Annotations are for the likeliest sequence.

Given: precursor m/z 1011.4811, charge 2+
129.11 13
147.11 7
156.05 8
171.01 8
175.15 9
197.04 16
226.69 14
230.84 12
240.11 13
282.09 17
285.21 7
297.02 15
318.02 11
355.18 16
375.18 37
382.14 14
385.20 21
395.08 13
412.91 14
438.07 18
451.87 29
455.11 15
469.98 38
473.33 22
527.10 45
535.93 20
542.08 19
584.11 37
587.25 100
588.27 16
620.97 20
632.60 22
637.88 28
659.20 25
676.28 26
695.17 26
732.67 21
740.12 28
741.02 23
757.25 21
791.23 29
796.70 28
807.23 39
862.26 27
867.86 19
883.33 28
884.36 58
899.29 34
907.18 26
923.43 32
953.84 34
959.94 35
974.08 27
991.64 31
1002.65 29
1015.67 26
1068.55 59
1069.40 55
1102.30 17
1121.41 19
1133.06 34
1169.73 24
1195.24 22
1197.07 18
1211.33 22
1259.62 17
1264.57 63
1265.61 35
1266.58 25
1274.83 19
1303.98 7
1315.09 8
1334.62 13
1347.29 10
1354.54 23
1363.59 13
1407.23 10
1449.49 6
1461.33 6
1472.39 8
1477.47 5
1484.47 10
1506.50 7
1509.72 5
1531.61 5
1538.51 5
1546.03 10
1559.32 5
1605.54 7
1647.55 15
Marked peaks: [(175.15, "y1"), (375.18, "y3"), (395.08, "b4-H2O"), (469.98, "b5"), (527.10, "b6"), (584.11, "b7"), (587.25, "y5"), (588.27, "y5 isotope"), (676.28, "y14^2"), (740.12, "b9-H2O"), (883.33, "y8"), (1002.65, "p-H2O^2"), (1068.55, "y11"), (1121.41, "b14-H2O"), (1264.57, "y13"), (1265.61, "y13 isotope"), (1334.62, "y14-NH3"), (1647.55, "b19")]
Sequence: [Gln->pyro-Glu]-QDDAGGGSSPVGGAPAKPDISR - 99%
Mods: cyclisation to pyroglutamate on the N-terminus; Elemental formula: C83H132N26O33; Calculated mass: 2020.9450 Da; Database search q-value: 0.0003; Order not fixed by the main ion series: Q1-G5, P10-V11, G12-A14, P15-K17, P18-D19, I20-S21

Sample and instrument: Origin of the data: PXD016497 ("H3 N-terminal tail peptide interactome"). The sample analysed here came from Xenopus laevis. Sample details: material: egg extract; extract: biotinylated H3.3 N-terminal tail peptide pull-down, streptavidin beads. For digestion, trypsin was used. Tandem mass spectra were obtained on Orbitrap Fusion by means of HCD fragmentation. MS2 resolution: low (0.5 m/z tolerance).